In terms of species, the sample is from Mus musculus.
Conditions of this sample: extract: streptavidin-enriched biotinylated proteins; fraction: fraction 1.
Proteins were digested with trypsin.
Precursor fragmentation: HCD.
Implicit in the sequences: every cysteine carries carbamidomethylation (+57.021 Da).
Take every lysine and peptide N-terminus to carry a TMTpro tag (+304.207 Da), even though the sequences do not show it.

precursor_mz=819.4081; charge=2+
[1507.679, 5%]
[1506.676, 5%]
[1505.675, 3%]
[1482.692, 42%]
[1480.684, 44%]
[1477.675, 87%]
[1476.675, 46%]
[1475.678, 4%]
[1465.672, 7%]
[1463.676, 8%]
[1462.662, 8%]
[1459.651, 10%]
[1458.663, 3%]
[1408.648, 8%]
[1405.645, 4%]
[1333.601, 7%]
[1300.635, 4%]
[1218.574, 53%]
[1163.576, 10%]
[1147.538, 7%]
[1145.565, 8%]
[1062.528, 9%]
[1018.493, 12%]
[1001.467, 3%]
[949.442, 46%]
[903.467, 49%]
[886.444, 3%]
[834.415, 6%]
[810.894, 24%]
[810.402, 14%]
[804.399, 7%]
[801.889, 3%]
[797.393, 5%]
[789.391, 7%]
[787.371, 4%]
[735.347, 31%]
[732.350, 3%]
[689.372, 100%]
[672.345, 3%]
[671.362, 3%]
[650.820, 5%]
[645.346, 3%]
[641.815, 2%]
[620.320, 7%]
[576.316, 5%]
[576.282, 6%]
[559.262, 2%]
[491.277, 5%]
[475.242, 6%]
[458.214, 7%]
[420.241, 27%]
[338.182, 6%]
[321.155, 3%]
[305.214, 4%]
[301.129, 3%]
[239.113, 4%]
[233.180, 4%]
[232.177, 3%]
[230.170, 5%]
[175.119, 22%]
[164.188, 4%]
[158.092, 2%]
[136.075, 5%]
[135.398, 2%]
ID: DAEDVDLTHYR
Probability correct: 99%
PTMs: only the fixed ones
Calculated monoisotopic mass: 1636.8018 Da
Mass error: -0.1 ppm
Matched intensity: 61%
Bond coverage: 10 of 10
From protein: Protein phosphatase 1 regulatory subunit 7 (Ppp1r7, Q3UM45)
Precursor neutral mass: 1636.802 Da
Order not shown by the fragments: none
Explained peaks: Y immonium at 136.075 | y1-NH3 at 158.092 | y1 at 175.119 | int(TH) at 239.113 | int(HY) at 301.129 | tag ion at 305.214 | y2-NH3 at 321.155 | y2 at 338.182 | b1 at 420.241 | y3-NH3 at 458.214 | y3 at 475.242 | b2 at 491.277 | y4-NH3 at 559.262 | y4 at 576.282 | b3 at 620.320 | b9-H2O++ at 641.815 | b9++ at 650.820 | y5-H2O at 671.362 | y5-NH3 at 672.345 | y5 at 689.372 | b10++ at 732.350 | b4 at 735.347 | y6-NH3 at 787.371 | y6 at 804.399 | parent-H2O++ at 810.402 | parent-NH3++ at 810.894 | b5 at 834.415 | y7-NH3 at 886.444 | y7 at 903.467 | b6 at 949.442 | y8-NH3 at 1001.467 | y8 at 1018.493 | b7 at 1062.528 | b8-H2O at 1145.565 | y9 at 1147.538 | b8 at 1163.576 | y10 at 1218.574 | b9 at 1300.635